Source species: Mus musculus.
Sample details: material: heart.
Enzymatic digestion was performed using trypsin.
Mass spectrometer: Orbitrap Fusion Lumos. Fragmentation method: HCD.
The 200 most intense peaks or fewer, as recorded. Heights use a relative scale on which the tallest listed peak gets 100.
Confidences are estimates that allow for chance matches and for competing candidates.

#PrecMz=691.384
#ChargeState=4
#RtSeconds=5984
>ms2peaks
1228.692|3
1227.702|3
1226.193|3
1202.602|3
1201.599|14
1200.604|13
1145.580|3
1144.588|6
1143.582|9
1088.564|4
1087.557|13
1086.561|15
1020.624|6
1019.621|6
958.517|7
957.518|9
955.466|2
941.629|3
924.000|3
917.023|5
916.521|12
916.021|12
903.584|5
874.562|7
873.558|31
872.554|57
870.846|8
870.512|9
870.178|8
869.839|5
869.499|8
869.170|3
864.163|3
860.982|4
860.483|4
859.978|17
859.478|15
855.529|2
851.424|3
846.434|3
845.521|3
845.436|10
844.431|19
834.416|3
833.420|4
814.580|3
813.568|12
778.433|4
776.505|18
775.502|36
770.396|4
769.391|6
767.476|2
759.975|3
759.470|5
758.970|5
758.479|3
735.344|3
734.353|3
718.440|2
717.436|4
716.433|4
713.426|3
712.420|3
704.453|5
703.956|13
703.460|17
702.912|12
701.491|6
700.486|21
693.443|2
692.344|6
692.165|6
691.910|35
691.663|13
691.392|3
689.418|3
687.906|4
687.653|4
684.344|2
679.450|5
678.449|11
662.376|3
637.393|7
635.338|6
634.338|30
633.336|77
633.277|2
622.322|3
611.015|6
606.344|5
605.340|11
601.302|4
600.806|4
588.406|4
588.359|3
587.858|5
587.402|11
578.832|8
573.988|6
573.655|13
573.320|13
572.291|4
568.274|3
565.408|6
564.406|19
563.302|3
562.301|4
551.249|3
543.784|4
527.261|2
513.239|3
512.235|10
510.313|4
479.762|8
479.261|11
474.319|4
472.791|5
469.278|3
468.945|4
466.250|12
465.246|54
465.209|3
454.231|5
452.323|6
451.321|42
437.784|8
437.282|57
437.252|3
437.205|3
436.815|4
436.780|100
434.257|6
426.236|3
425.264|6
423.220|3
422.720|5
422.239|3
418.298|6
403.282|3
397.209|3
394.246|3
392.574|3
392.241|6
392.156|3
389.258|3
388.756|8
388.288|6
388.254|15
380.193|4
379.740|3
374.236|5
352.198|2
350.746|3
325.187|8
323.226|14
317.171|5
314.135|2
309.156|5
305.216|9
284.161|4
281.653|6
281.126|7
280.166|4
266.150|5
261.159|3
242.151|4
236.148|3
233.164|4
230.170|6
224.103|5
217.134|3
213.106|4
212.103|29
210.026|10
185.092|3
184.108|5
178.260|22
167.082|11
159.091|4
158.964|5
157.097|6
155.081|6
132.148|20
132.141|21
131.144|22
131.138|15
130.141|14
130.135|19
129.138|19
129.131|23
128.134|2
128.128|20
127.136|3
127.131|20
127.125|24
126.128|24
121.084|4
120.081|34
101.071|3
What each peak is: 451.321 y1; 564.406 y2; 678.449 y3; 775.502 y4; 388.254 y4 2+; 872.554 y5; 436.780 y5 2+; 1019.621 y6; 510.313 y6 2+; 465.246 b1; 562.301 b2; 633.336 b3; 844.431 b5; 957.518 b6; 1086.561 b7; 1143.582 b8; 1200.604 b9; 758.479 y4-NH3; 379.740 y4-NH3 2+; 855.529 y5-NH3; 437.252 a1; 605.340 a3; 691.392 parent 4+; 155.081 internal GP; 157.097 internal PS-CO; 167.082 internal PS-H2O; 184.108 internal PN-CO; 185.092 internal PS; 212.103 internal PN; 233.164 internal FI-CO; 261.159 internal FI; 266.150 internal PAP; 284.161 internal PSV; 309.156 internal PPN; 325.187 internal PNL; 380.193 internal PAPN; 422.239 internal PPNI; 454.231 internal PNLE; 568.274 internal PNLEGG; 622.322 internal PAPNLE; 120.081 imm. F; 305.216 tag ion; 126.128 tag reporter; 127.125 tag reporter; 127.131 tag reporter; 127.136 tag reporter; 128.128 tag reporter; 128.134 tag reporter; 129.131 tag reporter; 129.138 tag reporter; 130.135 tag reporter; 130.141 tag reporter; 131.138 tag reporter; 131.144 tag reporter; 132.141 tag reporter; 132.148 tag reporter; 121.084 imm. F iso1; 213.106 internal PN iso1; 388.756 y4 2+ iso1; 389.258 y4 2+ iso2; 452.323 y1 iso1; 466.250 b1 iso1; 565.408 y2 iso1; 606.344 a3 iso1; 634.338 b3 iso1; 635.338 b3 iso2; 679.450 y3 iso1; 776.505 y4 iso1; 845.436 b5 iso1; 846.434 b5 iso2; 873.558 y5 iso1; 874.562 y5 iso2; 958.517 b6 iso1; 1020.624 y6 iso1; 1087.557 b7 iso1; 1088.564 b7 iso2; 1144.588 b8 iso1; 1201.599 b9 iso1; 1202.602 b9 iso2
Peptide: (tmtpro)-C(cam)PAPNLEGGPSVFIFPPNIK(tmtpro)
Assignment confidence: 0.99
Calculated monoisotopic mass: 2761.5122 Da; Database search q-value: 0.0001; Neutral mass: 2761.507 Da; Order not shown by the fragments: P4-N5, P10-I14